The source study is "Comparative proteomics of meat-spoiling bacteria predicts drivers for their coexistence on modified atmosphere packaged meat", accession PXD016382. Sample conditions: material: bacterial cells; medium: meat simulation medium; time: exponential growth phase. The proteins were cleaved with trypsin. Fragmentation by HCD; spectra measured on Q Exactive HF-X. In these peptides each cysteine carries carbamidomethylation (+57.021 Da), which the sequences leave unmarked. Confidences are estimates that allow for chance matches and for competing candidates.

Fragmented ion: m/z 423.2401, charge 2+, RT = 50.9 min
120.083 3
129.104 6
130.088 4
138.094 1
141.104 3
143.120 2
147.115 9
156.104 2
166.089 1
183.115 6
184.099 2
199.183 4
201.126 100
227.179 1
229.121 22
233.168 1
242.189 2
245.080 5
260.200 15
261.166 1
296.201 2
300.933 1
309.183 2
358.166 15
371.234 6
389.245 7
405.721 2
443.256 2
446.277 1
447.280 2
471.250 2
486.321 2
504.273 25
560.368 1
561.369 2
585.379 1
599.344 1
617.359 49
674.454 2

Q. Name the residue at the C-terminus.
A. Lysine (K)

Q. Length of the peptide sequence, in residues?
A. It contains 7 residues.

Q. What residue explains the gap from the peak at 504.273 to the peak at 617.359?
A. That is a gap of 113.086, so it matches leucine or isoleucine (L/I) (residue mass 113.084).

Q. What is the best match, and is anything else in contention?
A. DLIDELK
Estimated confidence: 95%

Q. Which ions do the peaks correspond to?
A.
147.115	y1 +K
260.200	y2 +L
389.245	y3 +E
504.273	y4 +D
617.359	y5 +I
309.183	y5^2+
229.121	b2 +DL
129.104	y1-H2O
130.088	y1-NH3
242.189	y2-H2O
371.234	y3-H2O
599.344	y5-H2O
201.126	a2
199.183	internal-LI-CO
227.179	internal-LI
245.080	internal-DE
358.166	internal-IDE
471.250	internal-LIDE